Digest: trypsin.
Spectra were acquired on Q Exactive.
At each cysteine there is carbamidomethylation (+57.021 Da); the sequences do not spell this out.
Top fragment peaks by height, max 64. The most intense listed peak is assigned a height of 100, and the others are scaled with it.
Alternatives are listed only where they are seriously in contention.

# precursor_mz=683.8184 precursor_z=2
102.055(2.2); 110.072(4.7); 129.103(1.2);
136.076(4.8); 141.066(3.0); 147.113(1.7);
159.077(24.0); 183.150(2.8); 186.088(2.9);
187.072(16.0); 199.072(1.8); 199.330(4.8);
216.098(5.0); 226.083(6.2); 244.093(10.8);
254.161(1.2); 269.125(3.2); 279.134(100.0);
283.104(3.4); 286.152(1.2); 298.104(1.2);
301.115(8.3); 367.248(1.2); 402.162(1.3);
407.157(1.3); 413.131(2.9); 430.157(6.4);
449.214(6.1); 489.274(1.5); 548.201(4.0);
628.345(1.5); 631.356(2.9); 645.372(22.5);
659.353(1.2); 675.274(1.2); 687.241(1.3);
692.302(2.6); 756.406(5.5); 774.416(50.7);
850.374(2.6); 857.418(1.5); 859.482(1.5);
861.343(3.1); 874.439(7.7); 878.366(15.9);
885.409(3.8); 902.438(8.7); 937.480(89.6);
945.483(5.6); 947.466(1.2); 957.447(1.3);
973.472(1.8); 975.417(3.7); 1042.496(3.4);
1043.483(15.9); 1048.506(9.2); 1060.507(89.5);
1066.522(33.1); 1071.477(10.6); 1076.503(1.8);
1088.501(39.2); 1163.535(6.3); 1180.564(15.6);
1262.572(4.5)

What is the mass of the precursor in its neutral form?
By the relation M = (m/z − 1.00728) × 2, M is 1365.622 Da.

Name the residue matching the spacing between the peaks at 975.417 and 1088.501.
The two peaks differ by 113.084; this matches leucine or isoleucine (L/I), residue mass 113.084.

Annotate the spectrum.
102.06  imm. E
136.08  imm. Y
159.08  a2
186.09  int. AN
187.07  b2
216.10  int. NE-CO
226.08  int. NE-H2O
244.09  int. NE
254.16  int. RP
279.13  y2
283.10  b3-H2O
286.15  int. ER
301.12  b3
367.25  int. RPL
402.16  a4
407.16  int. NEY
413.13  b4-NH3
430.16  b4
449.21  int. YER
489.27  y4
628.35  y5-NH3
645.37  y5
756.41  y6-H2O
774.42  y6
850.37  a7
861.34  b7-NH3
878.37  b7
937.48  y7
975.42  b8
1048.51  y8-H2O
1060.51  a9
1066.52  y8
1071.48  b9-NH3
1088.50  b9
1163.54  y9-NH3
1180.56  y9

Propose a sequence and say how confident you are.
DANEYERPLPY, very high

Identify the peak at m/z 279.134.
Ion: y2. m/z: 279.134. Corresponds to the last 2 residues (PY), charge 1+.

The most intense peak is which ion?
m/z 279.134 represents y2, namely the last 2 residues (PY), charge 1+.